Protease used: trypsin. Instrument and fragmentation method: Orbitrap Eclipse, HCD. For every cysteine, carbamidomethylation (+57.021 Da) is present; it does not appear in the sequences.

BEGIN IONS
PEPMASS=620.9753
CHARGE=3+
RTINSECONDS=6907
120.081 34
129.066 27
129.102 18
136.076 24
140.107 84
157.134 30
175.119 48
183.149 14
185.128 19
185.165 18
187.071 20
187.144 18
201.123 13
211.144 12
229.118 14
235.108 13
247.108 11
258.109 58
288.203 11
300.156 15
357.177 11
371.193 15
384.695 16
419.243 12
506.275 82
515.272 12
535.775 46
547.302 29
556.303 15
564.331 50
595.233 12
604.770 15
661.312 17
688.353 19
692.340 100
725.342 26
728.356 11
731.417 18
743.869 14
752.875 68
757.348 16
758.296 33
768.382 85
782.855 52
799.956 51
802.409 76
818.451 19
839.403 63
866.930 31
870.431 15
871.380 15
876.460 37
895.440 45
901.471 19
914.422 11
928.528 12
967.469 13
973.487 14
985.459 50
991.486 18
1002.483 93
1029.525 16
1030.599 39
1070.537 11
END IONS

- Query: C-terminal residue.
  Arginine (R).

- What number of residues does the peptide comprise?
  16 residues in total.

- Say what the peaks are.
  175.119	y1
288.203	y2
419.243	y3
506.275	y4
692.340	y6
876.460	y7
991.486	y8
688.353	y11^2
752.875	y12^2
802.409	y13^2
866.930	y14^2
895.440	y15^2
129.066	b2
258.109	b3
357.177	b4
757.348	b7
870.431	b8
985.459	b9
743.869	y12-18^2
371.193	internal DK[Propionyl]A

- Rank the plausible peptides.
  - AGEVERDLDK[Propionyl]ADSMIR | 0.90

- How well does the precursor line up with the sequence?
  Theory gives m/z 620.9755; the error is then -0.4 ppm.

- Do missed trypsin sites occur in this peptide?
  1, on the C-terminal side of R6.

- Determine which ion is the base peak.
  The ion at m/z 692.340 is y6, corresponding to the last 6 residues (ADSMIR), charge 1+.